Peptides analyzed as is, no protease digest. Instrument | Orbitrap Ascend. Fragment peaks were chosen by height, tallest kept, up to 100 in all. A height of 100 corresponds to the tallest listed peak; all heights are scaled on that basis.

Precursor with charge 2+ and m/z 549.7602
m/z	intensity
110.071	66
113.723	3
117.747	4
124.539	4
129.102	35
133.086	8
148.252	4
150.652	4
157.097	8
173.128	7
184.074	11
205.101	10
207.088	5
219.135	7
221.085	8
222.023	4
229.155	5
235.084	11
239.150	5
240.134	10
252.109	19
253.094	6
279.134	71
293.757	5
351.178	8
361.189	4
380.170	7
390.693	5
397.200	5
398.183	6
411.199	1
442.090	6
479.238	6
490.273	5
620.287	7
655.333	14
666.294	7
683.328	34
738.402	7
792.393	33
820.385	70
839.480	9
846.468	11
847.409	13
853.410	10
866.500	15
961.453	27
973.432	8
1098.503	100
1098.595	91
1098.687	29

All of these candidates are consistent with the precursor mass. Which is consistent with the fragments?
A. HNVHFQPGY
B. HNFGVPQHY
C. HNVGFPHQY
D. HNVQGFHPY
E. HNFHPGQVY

Answer: D

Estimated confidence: confident, 99%
Explained peaks: 110.071 Imm-H | 235.084 b2-NH3 | 252.109 b2 | 279.134 y2 | 351.178 b3 | 398.183 y3-H2O | 479.238 b4 | 620.287 y5 | 655.333 a6 | 666.294 b6-NH3 | 683.328 b6 | 792.393 a7 | 820.385 b7 | 847.409 y7 | 961.453 y8